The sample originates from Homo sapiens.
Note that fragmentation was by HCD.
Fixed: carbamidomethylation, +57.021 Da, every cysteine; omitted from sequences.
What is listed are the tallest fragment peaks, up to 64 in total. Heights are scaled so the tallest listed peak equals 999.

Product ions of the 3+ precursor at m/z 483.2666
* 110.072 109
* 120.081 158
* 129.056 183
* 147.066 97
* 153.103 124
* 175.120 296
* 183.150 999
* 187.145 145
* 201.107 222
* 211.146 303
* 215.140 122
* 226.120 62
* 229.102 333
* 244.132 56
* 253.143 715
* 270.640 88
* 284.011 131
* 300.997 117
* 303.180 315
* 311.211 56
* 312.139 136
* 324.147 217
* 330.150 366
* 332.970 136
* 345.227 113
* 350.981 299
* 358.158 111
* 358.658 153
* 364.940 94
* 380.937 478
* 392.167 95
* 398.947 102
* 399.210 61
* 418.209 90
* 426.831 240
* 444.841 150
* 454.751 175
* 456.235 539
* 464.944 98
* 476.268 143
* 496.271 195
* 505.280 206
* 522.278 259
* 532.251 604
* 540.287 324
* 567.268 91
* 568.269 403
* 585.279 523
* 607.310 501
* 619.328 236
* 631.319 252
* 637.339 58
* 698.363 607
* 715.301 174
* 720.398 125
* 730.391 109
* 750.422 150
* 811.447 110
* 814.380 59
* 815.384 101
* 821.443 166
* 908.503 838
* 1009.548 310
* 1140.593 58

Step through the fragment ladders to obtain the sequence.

The precursor appears at m/z 483.2666 with charge 3+; its neutral mass is 1446.778 Da.

y fragments, read from the C-terminus, starting with one water and one proton (19.018):
y1 175.120: +156.102 = R
y3 399.210: +224.090 = a gap (could be H + S, in either order)
y4 456.235: +57.025 = G
y5 585.279: +129.044 = E
y6 698.363: +113.084 = L/I
y7 811.447: +113.084 = L/I
y8 908.503: +97.056 = P
y9 1009.548: +101.045 = T
y10 1140.593: +131.045 = M
Gap from the last y ion to MH+: 307.19 = a gap, left open

b ions in order from the N-terminus, measured from a proton (1.007):
b2 211.146: +210.139 = a gap (could be L/I + P, in either order)
b? 540.287: +329.141 = a gap, left open
b? 637.339: +97.052 = P
b? 750.422: +113.083 = L/I

Across the two ladders, b 211.146 to the complement of y 1140.593: 97.05 = P

Sequence with mass gaps: {210.139}PMTPLLEG{224.090}R. Read L as L or I.

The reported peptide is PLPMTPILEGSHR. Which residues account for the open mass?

The gap of 210.139 is PL, calculated 210.137.
The gap of 224.090 is SH, calculated 224.091.
The peptide's calculated mass is 1446.765 Da.

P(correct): 99%
Fragment ions: a2 = 183.150, y8 = 908.503, y6 = 698.363, y4 = 456.235, y5 = 585.279, int(PMT) = 330.150, int(PM) = 229.102, b5 = 540.287, y9 = 1009.548, b2 = 211.146, y1 = 175.120, b5-H2O = 522.278, y11²⁺ = 619.328, int(PM-CO) = 201.107, y9²⁺ = 505.280, y9-H2O²⁺ = 496.271, y8²⁺ = 454.751, b7 = 750.422, int(PMT-H2O) = 312.139, y7 = 811.447, Imm-H = 110.072, y5-H2O = 567.268, y3 = 399.210, y10 = 1140.593, b6 = 637.339